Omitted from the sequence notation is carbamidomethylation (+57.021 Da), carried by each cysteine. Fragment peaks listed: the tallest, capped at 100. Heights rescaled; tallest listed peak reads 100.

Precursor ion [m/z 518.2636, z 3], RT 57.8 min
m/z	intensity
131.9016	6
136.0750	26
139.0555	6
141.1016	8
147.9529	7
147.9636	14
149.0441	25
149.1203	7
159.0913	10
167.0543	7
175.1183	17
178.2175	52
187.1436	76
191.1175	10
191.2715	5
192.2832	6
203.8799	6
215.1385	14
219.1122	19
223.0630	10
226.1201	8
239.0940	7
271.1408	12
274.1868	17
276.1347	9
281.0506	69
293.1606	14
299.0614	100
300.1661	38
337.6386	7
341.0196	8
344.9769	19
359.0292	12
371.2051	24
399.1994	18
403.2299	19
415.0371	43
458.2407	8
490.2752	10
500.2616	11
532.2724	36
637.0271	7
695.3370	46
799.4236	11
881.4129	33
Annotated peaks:
- y1 +R, 175.1183
- y2 +V, 274.1868
- y3 +E, 403.2299
- y4 +E, 532.2724
- y5 +Y, 695.3370
- y6 +W, 881.4129
- b2 +TL, 215.1385
- a2, 187.1436
- imm Y, 136.0750
- imm W, 159.0913
Proposed peptide: TLTNK(+114.04)WYEEVR 0.99
Modifications: a diglycine remnant of ubiquitin on K5
Formula: C69H105N19O22
Calculated monoisotopic mass: 1551.7682 Da
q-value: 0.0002
Neutral mass: 1551.769 Da
Order taken from the database: T1-L2, T3-K5

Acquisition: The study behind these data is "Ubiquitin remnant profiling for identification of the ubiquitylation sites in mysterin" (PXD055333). The sample was taken from Homo sapiens. Conditions of this sample: strain: HEK293T; material: cells; genotype: mysterin ATPase mutant (K2426A/K2775A) overexpression; extract: K-ε-GG ubiquitin remnant peptide enrichment. Cleavage enzyme: trypsin. The instrument was Orbitrap Fusion Lumos, and the fragmentation method was HCD.